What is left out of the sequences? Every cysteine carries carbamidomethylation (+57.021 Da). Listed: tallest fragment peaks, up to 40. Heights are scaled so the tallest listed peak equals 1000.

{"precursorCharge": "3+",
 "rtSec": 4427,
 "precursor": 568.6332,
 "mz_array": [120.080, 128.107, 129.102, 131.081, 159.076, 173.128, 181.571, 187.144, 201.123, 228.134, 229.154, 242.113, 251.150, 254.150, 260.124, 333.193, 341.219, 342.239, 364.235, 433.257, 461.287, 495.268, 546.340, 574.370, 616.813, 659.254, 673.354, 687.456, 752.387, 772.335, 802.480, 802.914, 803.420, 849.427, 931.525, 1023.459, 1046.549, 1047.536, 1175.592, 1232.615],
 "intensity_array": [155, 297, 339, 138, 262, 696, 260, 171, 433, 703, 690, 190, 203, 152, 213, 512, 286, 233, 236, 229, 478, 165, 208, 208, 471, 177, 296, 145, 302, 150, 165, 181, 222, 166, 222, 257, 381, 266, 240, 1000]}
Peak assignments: y2 = 333.193; y3 = 461.287; y4 = 574.370; y5 = 687.456; y6 = 802.480; y7 = 931.525; y8 = 1046.549; y9 = 1175.592; y10 = 1232.615; y10²⁺ = 616.813; y11²⁺ = 673.354; y13²⁺ = 752.387; y14²⁺ = 802.914; b2 = 201.123; y1-H2O = 129.102; a2 = 173.128; TG-CO internal = 131.081; TG internal = 159.076; TGT-H2O internal = 242.113; TGT internal = 260.124; y14²⁺+i = 803.420
Ranked matches:
- VTGTIGEDEDLIKWK 99%
Formula: C76H122N18O26 | Monoisotopic mass: 1702.8778 Da | Mass error: +0.0 ppm | Explained intensity: 59% | Backbone bonds with an ion: 12 of 14 | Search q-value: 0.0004 | Protein: Bifunctional purine biosynthesis protein ATIC (ATIC, P31939) | Precursor neutral mass: 1702.878 Da | Peptide ends: one end was not made by the enzyme

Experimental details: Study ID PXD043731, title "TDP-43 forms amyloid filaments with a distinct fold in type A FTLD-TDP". The sample derives from Homo sapiens. The digest was prepared with chymotrypsin. Note that the data were acquired on Orbitrap Eclipse with HCD fragmentation.